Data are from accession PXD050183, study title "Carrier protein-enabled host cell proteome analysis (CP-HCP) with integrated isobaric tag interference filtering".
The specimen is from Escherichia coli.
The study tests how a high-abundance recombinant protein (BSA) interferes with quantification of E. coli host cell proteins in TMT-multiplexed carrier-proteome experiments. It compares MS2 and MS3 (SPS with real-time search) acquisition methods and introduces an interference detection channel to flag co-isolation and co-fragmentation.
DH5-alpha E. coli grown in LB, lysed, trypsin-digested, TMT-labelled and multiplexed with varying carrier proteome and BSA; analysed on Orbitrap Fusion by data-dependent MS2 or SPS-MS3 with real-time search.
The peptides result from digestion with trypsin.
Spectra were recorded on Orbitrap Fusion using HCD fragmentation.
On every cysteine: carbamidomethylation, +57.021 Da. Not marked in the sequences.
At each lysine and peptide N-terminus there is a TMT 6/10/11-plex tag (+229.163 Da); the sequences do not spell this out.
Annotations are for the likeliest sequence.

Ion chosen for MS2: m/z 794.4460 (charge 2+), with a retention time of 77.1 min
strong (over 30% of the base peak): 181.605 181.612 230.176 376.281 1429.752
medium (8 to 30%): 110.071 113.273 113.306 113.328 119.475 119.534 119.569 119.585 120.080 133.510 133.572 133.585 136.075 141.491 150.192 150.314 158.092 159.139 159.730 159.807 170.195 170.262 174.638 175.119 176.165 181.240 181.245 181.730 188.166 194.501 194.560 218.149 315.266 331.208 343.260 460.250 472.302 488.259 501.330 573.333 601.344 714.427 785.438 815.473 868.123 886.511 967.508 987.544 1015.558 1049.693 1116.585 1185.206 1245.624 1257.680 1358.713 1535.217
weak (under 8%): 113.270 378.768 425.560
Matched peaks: y1-NH3 (158.092); y1 (175.119); a1 (315.266); y3 (331.208); b1 (343.260); y4 (460.250); b2 (472.302); y5 (573.333); b3 (601.344); b4 (714.427); parent-H2O^2+ (785.438); b5 (815.473); b6 (886.511); y9 (987.544); b7 (1015.558); y10 (1116.585); y11 (1245.624); b9 (1257.680)
Leading candidate: IEEITAEIEVGR (confidence 99%)
Modifications: only the fixed ones; Calculated mass: 1586.8718 Da; Bond coverage: 10 of 11; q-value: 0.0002; Protein match: Polyribonucleotide nucleotidyltransferase (pnp, Q8X9M3); Protein positions: 612-623; Observed mass: 1586.877 Da; Residues the ladder does not order: V10-G11